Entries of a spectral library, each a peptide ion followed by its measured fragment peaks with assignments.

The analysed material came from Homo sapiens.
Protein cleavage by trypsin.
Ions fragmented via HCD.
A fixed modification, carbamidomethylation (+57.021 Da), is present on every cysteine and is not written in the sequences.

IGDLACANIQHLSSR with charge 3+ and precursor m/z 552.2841
```
115.087, 0.14
120.081, 0.66
128.071, 0.18
129.066, 0.17
129.103, 0.66
130.066, 0.16
130.087, 0.34
133.043, 0.27 immonium C(cam)
136.076, 0.45
143.118, 0.25 a2
147.113, 0.49
155.082, 0.14
157.134, 0.16
171.113, 0.34 b2
173.129, 0.15 internal-LS-CO
175.119, 0.66 y1
190.054, 0.22
197.129, 0.13
201.124, 0.46 internal-LS
229.119, 0.21 internal-DL
232.075, 0.22 internal-AC
262.151, 0.14 y2
286.140, 1.00 b3
346.119, 0.14 internal-CAN
349.184, 0.39 y3
357.178, 0.25 internal-GDLA
387.272, 0.15
436.049, 0.15
462.269, 0.33 y4
487.682, 0.20
513.287, 0.18
593.293, 0.38 y10^2+
599.328, 0.54 y5
628.814, 0.32 y11^2+
727.386, 0.64 y6
771.381, 0.19 y14^2+
840.473, 0.32 y7
954.513, 0.40 y8
1025.550, 0.44 y9
1185.574, 0.31 y10
```
Match confidence: 99%

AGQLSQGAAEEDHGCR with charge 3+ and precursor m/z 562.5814
```
128.071, 0.23
129.066, 0.62 b2
129.103, 0.24
130.087, 0.13
136.063, 0.13
146.093, 0.26
147.113, 0.18
152.057, 0.23
175.120, 0.25 y1
181.062, 0.15
186.088, 0.40 internal-GQ
197.129, 0.17
201.087, 0.11 internal-AE
216.099, 0.37 internal-SQ
229.131, 0.14 a3
257.125, 1.00 b3
273.120, 0.23 internal-SQG
325.188, 0.13
349.169, 0.15
392.172, 0.40 y3
451.676, 0.11 y7^2+
487.195, 0.33 y8^2+
513.893, 0.15
514.227, 0.16
522.711, 0.15 y9^2+
529.231, 0.73 y4
544.281, 0.18
551.224, 0.72 y10^2+
606.247, 0.26 y11-H2O^2+
606.742, 0.60 y11-NH3^2+
632.246, 0.18
644.256, 0.29 y5
649.762, 0.11 y12-H2O^2+
658.770, 0.62 y12^2+
715.310, 0.22 y13^2+
773.302, 0.37 y6
902.347, 0.38 y7
973.383, 0.51 y8
1044.421, 0.15 y9
1101.440, 0.61 y10
```
Match confidence: 99%